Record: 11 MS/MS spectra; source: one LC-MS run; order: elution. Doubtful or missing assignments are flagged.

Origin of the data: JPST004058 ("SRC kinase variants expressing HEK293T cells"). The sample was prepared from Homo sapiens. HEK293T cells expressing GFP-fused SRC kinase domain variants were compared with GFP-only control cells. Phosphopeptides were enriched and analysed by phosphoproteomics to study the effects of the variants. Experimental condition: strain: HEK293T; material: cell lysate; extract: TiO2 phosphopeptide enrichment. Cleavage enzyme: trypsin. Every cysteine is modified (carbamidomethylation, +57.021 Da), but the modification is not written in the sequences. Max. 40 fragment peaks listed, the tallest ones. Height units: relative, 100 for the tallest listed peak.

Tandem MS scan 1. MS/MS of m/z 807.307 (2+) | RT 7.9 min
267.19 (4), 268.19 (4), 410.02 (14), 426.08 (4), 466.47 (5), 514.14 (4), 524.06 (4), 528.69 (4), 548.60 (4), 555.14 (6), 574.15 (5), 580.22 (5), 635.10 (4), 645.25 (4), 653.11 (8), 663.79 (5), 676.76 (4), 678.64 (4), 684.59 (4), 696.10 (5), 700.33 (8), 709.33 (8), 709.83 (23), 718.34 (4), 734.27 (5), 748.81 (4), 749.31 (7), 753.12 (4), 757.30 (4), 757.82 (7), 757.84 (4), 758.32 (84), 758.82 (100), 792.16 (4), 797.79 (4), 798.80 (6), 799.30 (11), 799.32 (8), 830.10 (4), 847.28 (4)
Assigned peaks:
- prec-H3PO4++ M+1, 758.82
- prec-H3PO4++, 758.32
- prec-NH3++, 798.80
- b12++, 734.27
- y7, 847.28
What it could be:
1. RKSLS[Phospho]DSESDDS[Phospho]K (unlikely)
2. RKS[Phospho]LSDSESDDS[Phospho]K (unlikely)
3. RKSLS[Phospho]DSES[Phospho]DDSK (unlikely)
Too few site-determining ions to place the modification firmly.

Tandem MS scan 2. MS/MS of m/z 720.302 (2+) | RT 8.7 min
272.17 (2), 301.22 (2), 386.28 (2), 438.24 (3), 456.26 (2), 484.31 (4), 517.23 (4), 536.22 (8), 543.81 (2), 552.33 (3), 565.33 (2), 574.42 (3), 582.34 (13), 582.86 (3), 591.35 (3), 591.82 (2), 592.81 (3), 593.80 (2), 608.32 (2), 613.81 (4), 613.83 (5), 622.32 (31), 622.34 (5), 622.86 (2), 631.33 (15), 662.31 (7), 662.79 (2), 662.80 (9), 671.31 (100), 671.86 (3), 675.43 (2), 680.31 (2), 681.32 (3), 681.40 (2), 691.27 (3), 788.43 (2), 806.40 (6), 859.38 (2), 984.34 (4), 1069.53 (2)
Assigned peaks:
- prec-H3PO4++, 671.31
- y4, 536.22
- y4-H3PO4, 438.24
- y2, 272.17
What it could be:
1. [Acetyl]-MAEDVSSAAPS[Phospho]PR (possible)
2. [Acetyl]-MAEDVSS[Phospho]AAPSPR (unlikely)
3. [Acetyl]-MAEDVS[Phospho]SAAPSPR (unlikely)
Too few site-determining ions to place the modification firmly.

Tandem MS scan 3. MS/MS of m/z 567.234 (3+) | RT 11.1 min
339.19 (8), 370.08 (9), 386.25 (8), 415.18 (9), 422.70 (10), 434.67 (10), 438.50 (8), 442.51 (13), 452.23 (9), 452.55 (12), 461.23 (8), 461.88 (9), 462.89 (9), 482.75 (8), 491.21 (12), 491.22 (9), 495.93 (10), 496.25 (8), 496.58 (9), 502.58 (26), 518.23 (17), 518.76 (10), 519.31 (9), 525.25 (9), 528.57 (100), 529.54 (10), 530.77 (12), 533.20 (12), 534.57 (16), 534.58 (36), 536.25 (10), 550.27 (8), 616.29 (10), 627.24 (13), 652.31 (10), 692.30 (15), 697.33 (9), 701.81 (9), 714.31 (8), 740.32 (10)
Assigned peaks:
- prec-H3PO4+++, 534.58
- y13+++, 529.54
- b7, 740.32
- b13-H3PO4++, 714.31
What it could be:
1. LSGEHSES[Phospho]ST[Phospho]PRPR (unlikely)
2. LSGEHSESS[Phospho]T[Phospho]PRPR (unlikely)
3. LSGEHSES[Phospho]S[Phospho]TPRPR (unlikely)
4. LS[Phospho]GEHSESST[Phospho]PRPR (unlikely)
Too few site-determining ions to place the modification firmly.

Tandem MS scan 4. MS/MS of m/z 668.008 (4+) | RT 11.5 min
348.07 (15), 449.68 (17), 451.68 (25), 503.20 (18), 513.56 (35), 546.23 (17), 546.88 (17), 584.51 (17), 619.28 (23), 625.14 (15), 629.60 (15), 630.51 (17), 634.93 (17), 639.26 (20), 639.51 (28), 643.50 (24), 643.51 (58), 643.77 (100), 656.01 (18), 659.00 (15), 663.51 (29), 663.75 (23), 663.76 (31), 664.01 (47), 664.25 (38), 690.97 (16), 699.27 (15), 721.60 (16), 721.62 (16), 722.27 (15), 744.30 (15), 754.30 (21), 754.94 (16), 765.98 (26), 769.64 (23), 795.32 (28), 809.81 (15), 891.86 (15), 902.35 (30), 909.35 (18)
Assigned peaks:
- prec-H3PO4++++ M+1, 643.77
- prec-H3PO4++++, 643.51
- prec-NH3++++ M+1, 664.01
- prec-NH3++++ M+2, 664.25
- prec-H2O++++ M+1, 663.76
- b9, 902.35
- prec-H2O++++, 663.51
- b9++, 451.68
- y18+++, 769.64
- prec-NH3++++, 663.75
- y11++, 754.30
- y11+++, 503.20
- y12-H2O++, 809.81
What it could be:
1. STSSHGTDEMESSSY[Phospho]RDRS[Phospho]PHR (unlikely)
2. STSSHGTDEMES[Phospho]SSYRDRS[Phospho]PHR (unlikely)
3. STSSHGTDEMESSS[Phospho]YRDRS[Phospho]PHR (unlikely)
4. STSSHGTDEMESS[Phospho]SYRDRS[Phospho]PHR (unlikely)
Too few site-determining ions to place the modification firmly.

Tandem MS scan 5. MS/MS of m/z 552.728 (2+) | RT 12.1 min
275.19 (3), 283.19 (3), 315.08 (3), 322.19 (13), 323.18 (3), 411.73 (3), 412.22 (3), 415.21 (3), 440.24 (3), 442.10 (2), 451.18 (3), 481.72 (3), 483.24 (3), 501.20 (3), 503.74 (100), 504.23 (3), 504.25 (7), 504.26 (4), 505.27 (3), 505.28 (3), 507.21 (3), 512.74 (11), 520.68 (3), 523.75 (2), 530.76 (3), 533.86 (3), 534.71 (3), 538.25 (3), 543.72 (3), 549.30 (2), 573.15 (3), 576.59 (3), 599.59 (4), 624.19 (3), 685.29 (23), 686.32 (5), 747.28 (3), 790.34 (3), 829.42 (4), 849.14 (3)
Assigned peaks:
- prec-H3PO4++, 503.74
- b6-H3PO4, 685.29
- y2, 322.19
- prec-H2O++, 543.72
What it could be:
1. S[Phospho]RTDQDFR (possible)
2. SRT[Phospho]DQDFR (unlikely)
Too few site-determining ions to place the modification firmly.

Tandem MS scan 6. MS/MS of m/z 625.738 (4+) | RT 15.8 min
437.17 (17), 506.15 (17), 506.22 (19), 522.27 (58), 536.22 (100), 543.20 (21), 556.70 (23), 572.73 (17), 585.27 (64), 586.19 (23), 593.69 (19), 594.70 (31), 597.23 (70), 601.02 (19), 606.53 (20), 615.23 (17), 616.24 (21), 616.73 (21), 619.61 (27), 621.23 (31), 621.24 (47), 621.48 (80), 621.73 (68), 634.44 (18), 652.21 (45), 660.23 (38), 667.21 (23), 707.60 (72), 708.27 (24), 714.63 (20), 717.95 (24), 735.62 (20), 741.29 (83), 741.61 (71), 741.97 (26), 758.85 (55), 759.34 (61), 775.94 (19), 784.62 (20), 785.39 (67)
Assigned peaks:
- y13+++, 536.22
- y17+++, 741.29
- prec-NH3++++, 621.48
- y16+++, 707.60
- prec-NH3++++ M+1, 621.73
- y10++, 585.27
- y4, 522.27
- prec-H2O++++, 621.24
- b15+++, 660.23
- b18+++, 775.94
What it could be:
1. DYTY[Phospho]RDY[Phospho]GHSSSRDDYPSR (unlikely)
2. DY[Phospho]TYRDY[Phospho]GHSSSRDDYPSR (unlikely)
3. DY[Phospho]TY[Phospho]RDYGHSSSRDDYPSR (unlikely)
Too few site-determining ions to place the modification firmly.

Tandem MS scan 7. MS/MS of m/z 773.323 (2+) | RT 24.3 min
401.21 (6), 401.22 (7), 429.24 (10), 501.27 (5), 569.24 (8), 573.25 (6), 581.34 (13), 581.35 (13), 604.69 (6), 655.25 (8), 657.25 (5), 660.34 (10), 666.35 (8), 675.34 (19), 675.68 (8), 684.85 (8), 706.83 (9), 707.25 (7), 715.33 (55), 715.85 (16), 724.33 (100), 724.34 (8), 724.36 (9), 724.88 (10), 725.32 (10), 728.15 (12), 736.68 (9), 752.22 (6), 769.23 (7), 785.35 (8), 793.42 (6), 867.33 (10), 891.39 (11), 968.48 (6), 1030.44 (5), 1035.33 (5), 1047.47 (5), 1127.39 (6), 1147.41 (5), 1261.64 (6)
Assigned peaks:
- prec-H3PO4++, 724.33
- b5-H3PO4, 581.34
- b7, 891.39
- y7, 867.33
- y5, 655.25
- y3, 401.22
- b7-H3PO4, 793.42
- y9, 1147.41
- b9-H3PO4, 1047.47
What it could be:
1. RLEIS[Phospho]PDSS[Phospho]PER (likely)
2. RLEIS[Phospho]PDS[Phospho]SPER (unlikely)
Too few site-determining ions to place the modification firmly.

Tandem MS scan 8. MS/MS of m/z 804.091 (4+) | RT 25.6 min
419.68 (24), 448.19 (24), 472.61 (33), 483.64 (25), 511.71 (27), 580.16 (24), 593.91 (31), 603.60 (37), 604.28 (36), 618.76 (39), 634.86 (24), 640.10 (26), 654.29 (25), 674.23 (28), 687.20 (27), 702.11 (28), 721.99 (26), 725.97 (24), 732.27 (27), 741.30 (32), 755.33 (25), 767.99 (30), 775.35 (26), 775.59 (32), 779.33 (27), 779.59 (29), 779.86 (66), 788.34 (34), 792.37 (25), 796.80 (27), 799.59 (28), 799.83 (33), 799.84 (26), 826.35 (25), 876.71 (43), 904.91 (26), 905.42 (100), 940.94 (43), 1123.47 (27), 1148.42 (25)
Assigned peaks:
- b14-H3PO4++, 618.76
- y17+++, 603.60
- prec-NH3++++, 799.83
- b8, 741.30
- prec-H3PO4++++, 779.59
- prec-H2O++++, 799.59
- y17++, 904.91
- prec-H2O++++ M+1, 799.84
- b15-H3PO4++, 654.29
- b9++, 419.68
- b10++, 448.19
What it could be:
1. SHMSGSPGPGGS[Phospho]NTAPST[Phospho]PVIGGSDKPGMEEK (unlikely)
2. SHMSGSPGPGGS[Phospho]NTAPSTPVIGGS[Phospho]DKPGMEEK (unlikely)
3. SHMSGSPGPGGS[Phospho]NTAPS[Phospho]TPVIGGSDKPGMEEK (unlikely)
Too few site-determining ions to place the modification firmly.

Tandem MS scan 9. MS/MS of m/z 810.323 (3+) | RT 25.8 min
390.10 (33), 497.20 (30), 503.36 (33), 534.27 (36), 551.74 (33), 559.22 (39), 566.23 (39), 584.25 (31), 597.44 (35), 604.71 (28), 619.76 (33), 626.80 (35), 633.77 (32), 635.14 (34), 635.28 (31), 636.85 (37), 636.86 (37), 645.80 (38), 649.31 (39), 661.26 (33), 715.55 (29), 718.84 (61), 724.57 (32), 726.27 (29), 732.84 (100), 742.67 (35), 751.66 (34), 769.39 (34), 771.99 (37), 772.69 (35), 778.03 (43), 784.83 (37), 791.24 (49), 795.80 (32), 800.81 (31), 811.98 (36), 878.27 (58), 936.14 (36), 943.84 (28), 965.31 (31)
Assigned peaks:
- b14++, 732.84
- y7, 878.27
- y6, 791.24
- y14++, 795.80
- y8, 965.31
What it could be:
1. DLLHSEGSENEGPVSSSSS[Phospho]DCR (unlikely)
2. DLLHSEGSENEGPVSSSS[Phospho]SDCR (unlikely)
3. DLLHSEGSENEGPVSSS[Phospho]SSDCR (unlikely)
Too few site-determining ions to place the modification firmly.

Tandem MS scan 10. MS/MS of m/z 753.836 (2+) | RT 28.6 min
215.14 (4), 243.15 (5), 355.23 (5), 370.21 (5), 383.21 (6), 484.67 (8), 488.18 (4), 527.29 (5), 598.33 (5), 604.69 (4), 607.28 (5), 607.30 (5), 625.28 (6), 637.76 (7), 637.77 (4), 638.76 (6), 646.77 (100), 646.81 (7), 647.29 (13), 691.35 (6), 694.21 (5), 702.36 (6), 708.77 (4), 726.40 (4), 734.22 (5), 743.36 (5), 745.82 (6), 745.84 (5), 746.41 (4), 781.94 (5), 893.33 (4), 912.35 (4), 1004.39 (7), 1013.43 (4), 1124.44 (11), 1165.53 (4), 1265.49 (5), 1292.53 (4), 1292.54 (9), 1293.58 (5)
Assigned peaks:
- y10++, 646.77
- y8, 1124.44
- y10-H2O++, 637.76
- y10, 1292.53
- y6-NH3, 893.33
- b2, 215.14
What it could be:
1. TLPADVQNY[Phospho]YSR (unlikely)
2. TLPADVQNYY[Phospho]SR (unlikely)
3. TLPADVQNYYS[Phospho]R (unlikely)
Too few site-determining ions to place the modification firmly.

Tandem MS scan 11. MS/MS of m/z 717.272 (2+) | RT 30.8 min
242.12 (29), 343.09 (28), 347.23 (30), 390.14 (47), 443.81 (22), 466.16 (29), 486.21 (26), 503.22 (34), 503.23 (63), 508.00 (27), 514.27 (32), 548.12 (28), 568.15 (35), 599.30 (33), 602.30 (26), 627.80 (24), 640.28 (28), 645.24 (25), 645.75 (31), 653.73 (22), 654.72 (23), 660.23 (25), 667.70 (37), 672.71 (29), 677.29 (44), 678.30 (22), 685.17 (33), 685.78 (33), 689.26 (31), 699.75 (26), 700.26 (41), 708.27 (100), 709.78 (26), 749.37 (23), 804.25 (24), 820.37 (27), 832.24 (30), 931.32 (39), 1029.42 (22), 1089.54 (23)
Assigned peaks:
- prec-H2O++, 708.27
- y3, 503.23
- y2, 390.14
- b7, 931.32
- b5, 685.17
- b6, 832.24
- b7++, 466.16
- b4, 548.12
- b5++, 343.09
- y4, 602.30
- y8++, 645.24
- a6, 804.25
- y5, 749.37
- y7-NH3, 1029.42
What it could be:
1. GSY[Phospho]CHFVLY[Phospho]K (confident)
Modified residues: phosphorylation on Y3 and phosphorylation on Y9 | Bond coverage: 6 of 9